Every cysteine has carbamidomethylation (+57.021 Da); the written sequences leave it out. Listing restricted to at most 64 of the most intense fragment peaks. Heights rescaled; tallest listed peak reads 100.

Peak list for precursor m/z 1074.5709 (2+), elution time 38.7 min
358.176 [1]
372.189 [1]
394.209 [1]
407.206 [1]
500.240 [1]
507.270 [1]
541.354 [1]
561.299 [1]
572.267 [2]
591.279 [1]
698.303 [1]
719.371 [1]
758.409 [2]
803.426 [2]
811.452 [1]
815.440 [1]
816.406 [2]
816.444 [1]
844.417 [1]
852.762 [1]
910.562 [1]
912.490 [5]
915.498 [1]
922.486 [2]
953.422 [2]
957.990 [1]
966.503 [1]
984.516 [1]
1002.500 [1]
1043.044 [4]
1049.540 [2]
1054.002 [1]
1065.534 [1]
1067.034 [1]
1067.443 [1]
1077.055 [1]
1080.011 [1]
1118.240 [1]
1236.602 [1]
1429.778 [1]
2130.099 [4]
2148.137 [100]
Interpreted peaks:
758.409  y8
815.440  y9 +G
1049.540  y11 +AY
1429.778  y15
561.299  b5
719.371  b7 +TG
816.444  b8 +P
915.498  b9 +V
2148.137  precursor
First choice: GDKLFTGPVAIAYGPDAVSAAK (prob. 90%)
Calculated mass: 2147.1263 Da
Intensity explained: 68%
Cleavages seen: 7 of 21
Protein: Large ribosomal subunit protein uL10 (rplJ, B8GZW1)
Protein positions: 70-91
Precursor neutral mass: 2147.127 Da

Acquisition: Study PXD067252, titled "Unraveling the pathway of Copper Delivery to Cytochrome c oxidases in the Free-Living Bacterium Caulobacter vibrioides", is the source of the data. The sample analysed here came from Caulobacter vibrioides NA1000. The sample: strain: NA1000; material: whole cells. Proteolysis was carried out with trypsin. Acquisition instrument: timsTOF Pro.